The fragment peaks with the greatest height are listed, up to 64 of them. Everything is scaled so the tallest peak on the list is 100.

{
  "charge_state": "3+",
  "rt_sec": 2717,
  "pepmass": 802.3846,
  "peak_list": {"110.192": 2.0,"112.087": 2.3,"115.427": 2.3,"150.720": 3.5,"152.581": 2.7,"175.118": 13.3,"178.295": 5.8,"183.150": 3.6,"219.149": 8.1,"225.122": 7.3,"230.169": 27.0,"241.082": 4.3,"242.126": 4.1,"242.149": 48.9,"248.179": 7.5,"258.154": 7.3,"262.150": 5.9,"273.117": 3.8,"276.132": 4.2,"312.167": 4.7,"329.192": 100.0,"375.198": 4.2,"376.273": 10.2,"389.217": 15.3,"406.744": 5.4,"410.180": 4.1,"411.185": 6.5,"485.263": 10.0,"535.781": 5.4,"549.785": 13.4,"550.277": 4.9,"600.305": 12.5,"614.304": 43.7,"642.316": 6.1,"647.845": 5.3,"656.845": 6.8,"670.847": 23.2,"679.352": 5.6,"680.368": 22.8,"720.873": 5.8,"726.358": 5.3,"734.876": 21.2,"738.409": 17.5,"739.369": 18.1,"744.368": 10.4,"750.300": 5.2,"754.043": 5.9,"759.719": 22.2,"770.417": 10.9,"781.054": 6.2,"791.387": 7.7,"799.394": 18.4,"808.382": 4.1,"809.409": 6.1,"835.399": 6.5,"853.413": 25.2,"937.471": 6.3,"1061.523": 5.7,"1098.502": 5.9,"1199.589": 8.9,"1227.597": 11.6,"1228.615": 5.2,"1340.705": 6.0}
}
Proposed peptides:
1) (+229.16)-VRPEEEEELQEPLM(+15.99)EM(+15.99)R - very likely
Modifications: a TMT 6/10/11-plex tag on the N-terminus, oxidation on M14 and oxidation on M16 | Formula: C97[13C]4H166N25[15N]O37S2 | Calculated monoisotopic mass: 2404.1453 Da | Error: -5.5 ppm | Intensity explained: 30% | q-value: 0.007
Marked peaks: 614.304 b8^2; 230.169 tag ion; 670.847 b9^2; 734.876 b10^2; 799.394 b11^2; 549.785 b7^2; 175.118 y1; 1227.597 b8; 744.368 y6-CH4SO; 485.263 b6^2; 258.154 y2-CH4SO; 781.054 parent-CH4SO^3; 1340.705 b9; 726.358 b10-NH3^2; 112.087 imm R-NH3

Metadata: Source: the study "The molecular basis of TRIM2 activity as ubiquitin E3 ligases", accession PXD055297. Species listed for the study: Homo sapiens and Mus musculus. Conditions of this sample: method: TMT isobaric labelling, high pH reversed-phase fractionation, nanoLC-MS/MS DDA; fraction: fraction 3. Cleaved with trypsin. The spectra were recorded with HCD fragmentation.